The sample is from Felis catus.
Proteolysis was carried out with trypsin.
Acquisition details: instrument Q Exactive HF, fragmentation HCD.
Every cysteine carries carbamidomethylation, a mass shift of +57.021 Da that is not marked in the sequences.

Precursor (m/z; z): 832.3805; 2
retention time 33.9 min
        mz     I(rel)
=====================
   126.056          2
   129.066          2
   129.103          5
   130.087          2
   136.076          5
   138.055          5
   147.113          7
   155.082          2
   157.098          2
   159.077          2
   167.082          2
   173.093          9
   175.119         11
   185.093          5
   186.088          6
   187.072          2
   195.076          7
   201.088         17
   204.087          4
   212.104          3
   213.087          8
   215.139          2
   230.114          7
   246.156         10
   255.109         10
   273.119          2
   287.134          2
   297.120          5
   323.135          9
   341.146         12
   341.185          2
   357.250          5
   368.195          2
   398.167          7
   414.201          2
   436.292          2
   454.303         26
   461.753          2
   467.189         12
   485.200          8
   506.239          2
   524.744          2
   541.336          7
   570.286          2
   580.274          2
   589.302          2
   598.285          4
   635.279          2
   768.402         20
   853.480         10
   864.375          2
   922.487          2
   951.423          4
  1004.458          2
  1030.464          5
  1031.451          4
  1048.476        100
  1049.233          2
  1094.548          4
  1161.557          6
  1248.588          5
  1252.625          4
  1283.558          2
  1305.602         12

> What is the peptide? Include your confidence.
ETQGSIPSTQEMEAR - very high

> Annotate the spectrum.
175.119 [y1]; 246.156 [y2]; 506.239 [y4]; 635.279 [y5]; 864.375 [y7]; 951.423 [y8]; 1048.476 [y9]; 524.744 [y9 2+]; 1161.557 [y10]; 1248.588 [y11]; 1305.602 [y12]; 1030.464 [y9-H2O]; 1031.451 [y9-NH3]; 213.087 [b2-H2O]; 341.146 [b3-H2O]; 398.167 [b4-H2O]; 485.200 [b5-H2O]; 598.285 [b6-H2O]; 157.098 [PS-CO internal]; 167.082 [PS-H2O internal]; 173.093 [EA-CO internal]; 185.093 [PS internal]; 186.088 [QG internal]; 201.088 [EA internal]; 212.104 [TQ-H2O internal]; 230.114 [TQ internal]; 255.109 [QGS-H2O internal]; 273.119 [QGS internal]; 287.134 [TQG internal]; 414.201 [PSTQ internal]

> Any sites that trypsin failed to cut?
The peptide contains none.

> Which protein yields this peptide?
FYVE-type domain-containing protein (ZFYVE19, A0ABI7XIR5), residues 135 to 149.